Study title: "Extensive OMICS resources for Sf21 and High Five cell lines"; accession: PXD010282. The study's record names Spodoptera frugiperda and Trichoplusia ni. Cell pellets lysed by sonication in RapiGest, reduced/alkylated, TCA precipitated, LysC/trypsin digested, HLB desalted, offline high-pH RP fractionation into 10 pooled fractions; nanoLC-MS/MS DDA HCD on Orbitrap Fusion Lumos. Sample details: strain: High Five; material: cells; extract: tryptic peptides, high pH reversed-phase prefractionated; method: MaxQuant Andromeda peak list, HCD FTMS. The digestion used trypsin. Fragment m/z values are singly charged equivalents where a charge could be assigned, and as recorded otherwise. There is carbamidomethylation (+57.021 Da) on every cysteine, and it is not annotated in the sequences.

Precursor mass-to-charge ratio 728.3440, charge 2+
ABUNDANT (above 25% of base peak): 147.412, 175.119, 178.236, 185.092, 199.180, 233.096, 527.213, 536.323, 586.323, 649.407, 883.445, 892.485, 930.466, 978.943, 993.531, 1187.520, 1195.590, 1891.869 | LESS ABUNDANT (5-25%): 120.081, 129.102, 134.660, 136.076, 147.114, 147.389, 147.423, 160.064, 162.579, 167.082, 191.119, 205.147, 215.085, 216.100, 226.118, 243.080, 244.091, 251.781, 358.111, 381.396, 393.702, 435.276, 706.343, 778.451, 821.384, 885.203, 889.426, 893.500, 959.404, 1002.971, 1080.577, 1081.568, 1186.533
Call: EMDSTNELTFLR 99%
Modifications: none | Molecular formula: C61H98N16O23S | Precursor mass error: +1.6 ppm | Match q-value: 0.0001 | Species: Trichoplusia ni | Order not fixed by the main ion series: E1-M2, F10-L11
Explained peaks: 120.081: F immonium, 175.119: y1, 233.096: a2, 243.080: b2-H2O, 358.111: b3-H2O, 435.276: y3, 536.323: y4, 649.407: y5, 778.451: y6, 892.485: y7, 993.531: y8, 1080.577: y9, 1195.590: y10